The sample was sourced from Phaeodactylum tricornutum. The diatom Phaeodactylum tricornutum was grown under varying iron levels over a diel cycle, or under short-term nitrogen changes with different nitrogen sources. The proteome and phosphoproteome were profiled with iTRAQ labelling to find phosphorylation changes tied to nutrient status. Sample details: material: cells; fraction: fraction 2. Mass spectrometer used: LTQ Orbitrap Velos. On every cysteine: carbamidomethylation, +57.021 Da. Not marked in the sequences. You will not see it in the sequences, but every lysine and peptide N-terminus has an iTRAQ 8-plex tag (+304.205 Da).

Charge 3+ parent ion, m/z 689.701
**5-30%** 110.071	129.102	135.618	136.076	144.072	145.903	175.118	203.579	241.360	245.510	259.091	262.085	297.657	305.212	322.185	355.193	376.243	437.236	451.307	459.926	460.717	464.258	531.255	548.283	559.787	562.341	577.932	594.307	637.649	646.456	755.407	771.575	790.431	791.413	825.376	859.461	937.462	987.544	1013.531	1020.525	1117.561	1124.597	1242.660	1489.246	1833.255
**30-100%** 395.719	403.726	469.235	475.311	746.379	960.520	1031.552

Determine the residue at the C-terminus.
Arginine, i.e. R.

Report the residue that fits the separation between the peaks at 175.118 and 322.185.
The gap equals 147.067 and corresponds to phenylalanine (F), which has a residue mass of 147.068.

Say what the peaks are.
y6 (746.379), y8 (960.520), b2 (475.311), y9 (1031.552), y1 (175.118), b5 (790.431), y4 (548.283), b1 (376.243), y4-17 (531.255), b3 (562.341), y9-18 (1013.531), b6 (937.462), y7 (859.461), cleaved tag (305.212), y2 (322.185), int(NM(ox)) (262.085)

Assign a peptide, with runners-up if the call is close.
AVSNNM(ox)VATLPTPEFR
Match confidence: near certain, 99%